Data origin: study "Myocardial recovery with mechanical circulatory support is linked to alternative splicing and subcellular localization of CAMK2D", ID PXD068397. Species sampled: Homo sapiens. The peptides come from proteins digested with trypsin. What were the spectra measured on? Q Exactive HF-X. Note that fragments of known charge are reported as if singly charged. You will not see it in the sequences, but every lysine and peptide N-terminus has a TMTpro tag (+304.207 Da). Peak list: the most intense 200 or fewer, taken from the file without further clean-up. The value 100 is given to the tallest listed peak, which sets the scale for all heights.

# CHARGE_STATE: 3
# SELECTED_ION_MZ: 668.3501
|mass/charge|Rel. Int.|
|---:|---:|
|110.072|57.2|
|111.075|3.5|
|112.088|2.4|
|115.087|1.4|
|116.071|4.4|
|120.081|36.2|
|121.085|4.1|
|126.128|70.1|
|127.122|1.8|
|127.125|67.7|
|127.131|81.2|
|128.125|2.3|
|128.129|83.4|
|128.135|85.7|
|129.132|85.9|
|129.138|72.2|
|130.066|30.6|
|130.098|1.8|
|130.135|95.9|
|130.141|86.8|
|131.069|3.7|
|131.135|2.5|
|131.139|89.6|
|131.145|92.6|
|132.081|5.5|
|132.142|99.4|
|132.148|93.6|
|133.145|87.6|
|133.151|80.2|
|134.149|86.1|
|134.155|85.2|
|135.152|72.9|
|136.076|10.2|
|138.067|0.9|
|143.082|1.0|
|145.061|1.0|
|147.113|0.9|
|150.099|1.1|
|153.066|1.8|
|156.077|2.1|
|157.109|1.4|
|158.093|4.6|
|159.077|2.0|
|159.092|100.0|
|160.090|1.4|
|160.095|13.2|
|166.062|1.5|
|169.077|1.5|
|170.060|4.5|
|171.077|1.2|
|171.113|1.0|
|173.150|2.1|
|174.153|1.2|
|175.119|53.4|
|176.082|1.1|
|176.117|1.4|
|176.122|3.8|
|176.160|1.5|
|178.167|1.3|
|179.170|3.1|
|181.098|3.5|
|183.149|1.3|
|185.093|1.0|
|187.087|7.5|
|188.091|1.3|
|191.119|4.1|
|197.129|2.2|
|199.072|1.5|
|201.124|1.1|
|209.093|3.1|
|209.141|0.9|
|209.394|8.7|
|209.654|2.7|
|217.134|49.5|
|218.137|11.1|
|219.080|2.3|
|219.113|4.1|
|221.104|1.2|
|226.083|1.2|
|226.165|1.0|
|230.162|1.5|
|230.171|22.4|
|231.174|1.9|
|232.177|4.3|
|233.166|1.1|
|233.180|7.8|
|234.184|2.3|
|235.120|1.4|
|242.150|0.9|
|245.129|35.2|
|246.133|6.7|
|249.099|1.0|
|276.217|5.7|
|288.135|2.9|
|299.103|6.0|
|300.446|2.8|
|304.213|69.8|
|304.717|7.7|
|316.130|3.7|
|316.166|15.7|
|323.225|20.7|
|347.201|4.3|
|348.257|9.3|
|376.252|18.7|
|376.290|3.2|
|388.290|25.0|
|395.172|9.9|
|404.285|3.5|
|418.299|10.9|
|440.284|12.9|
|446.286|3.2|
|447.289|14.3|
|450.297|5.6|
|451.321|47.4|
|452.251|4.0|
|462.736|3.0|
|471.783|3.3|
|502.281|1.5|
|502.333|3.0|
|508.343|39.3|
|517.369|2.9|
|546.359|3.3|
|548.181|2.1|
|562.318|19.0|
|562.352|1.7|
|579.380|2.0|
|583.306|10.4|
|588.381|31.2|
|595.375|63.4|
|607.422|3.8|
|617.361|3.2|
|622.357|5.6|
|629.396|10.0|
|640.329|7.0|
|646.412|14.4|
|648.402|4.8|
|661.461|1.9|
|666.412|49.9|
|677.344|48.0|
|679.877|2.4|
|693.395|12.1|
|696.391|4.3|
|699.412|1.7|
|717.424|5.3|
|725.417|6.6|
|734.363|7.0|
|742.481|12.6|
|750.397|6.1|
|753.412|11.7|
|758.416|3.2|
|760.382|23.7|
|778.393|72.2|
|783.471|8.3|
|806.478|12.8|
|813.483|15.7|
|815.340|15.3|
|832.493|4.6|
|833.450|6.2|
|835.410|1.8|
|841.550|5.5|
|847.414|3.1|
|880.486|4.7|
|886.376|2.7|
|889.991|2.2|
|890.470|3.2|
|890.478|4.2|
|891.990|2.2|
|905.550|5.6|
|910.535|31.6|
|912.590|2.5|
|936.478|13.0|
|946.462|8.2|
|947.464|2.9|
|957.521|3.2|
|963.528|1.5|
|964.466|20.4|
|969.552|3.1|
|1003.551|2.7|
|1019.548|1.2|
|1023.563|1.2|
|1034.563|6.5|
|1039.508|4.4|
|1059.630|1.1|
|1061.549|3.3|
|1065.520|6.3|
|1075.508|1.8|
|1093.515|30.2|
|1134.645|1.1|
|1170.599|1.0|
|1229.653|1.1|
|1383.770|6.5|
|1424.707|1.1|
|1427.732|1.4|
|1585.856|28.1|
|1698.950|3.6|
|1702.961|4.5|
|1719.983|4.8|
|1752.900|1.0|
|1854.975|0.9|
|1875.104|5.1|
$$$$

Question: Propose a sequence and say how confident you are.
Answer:
1. AADDTWEPFASGK - 99%

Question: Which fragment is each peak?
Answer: 120.081 -> imm(F), 121.085 -> imm(F) isotope, 126.128 -> tag reporter, 127.122 -> tag reporter, 127.125 -> tag reporter, 127.131 -> tag reporter, 128.125 -> tag reporter, 128.129 -> tag reporter, 128.135 -> tag reporter, 129.132 -> tag reporter, 129.138 -> tag reporter, 130.135 -> tag reporter, 130.141 -> tag reporter, 131.135 -> tag reporter, 131.139 -> tag reporter, 131.145 -> tag reporter, 132.142 -> tag reporter, 132.148 -> tag reporter, 133.145 -> tag reporter, 133.151 -> tag reporter, 134.149 -> tag reporter, 134.155 -> tag reporter, 135.152 -> tag reporter, 145.061 -> internal-SG, 159.077 -> internal-AS, 159.092 -> imm(W), 160.095 -> imm(W) isotope, 191.119 -> internal-FA-CO, 217.134 -> internal-PF-CO, 218.137 -> internal-PF-CO isotope, 219.113 -> internal-FA, 226.165 -> y1 2+, 245.129 -> internal-PF, 246.133 -> internal-PF isotope, 288.135 -> internal-TW, 316.130 -> internal-WE, 316.166 -> internal-PFA, 348.257 -> a1, 376.252 -> b1, 447.289 -> b2, 451.321 -> y1, 508.343 -> y2, 562.318 -> b3, 595.375 -> y3, 648.402 -> y4-H2O, 666.412 -> y4, 677.344 -> b4, 750.397 -> a5, 760.382 -> b5-H2O, 778.393 -> b5, 813.483 -> y5, 910.535 -> y6, 936.478 -> a6, 946.462 -> b6-H2O, 947.464 -> b6-H2O isotope, 964.466 -> b6, 1065.520 -> a7, 1075.508 -> b7-H2O, 1093.515 -> b7, 1424.707 -> y10-NH3

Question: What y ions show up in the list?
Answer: y1, y2, y3, y4, y5 and y6.

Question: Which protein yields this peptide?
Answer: Transthyretin (TTR, P02766), residues 56 to 68.

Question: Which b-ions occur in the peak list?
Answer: b1, b2, b3, b4, b5, b6 and b7.

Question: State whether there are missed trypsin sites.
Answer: The peptide contains none.